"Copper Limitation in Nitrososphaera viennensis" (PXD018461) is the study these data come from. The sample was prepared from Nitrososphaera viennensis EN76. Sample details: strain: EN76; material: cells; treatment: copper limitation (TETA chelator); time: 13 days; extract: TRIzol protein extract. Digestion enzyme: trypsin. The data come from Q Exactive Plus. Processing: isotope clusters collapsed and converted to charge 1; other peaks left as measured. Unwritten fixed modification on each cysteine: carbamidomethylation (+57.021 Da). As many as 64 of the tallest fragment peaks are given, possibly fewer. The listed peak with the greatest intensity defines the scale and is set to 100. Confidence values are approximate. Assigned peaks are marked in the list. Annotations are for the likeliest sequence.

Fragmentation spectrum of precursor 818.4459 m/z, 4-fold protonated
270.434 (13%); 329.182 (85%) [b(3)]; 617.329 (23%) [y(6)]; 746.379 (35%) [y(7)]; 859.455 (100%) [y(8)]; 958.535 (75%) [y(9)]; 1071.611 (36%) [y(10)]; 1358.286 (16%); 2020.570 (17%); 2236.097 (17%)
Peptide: LSQLVTDFPEIKEFDINPLLVLEEGKGAR, probability 60%; alternatively none of these, probability 40%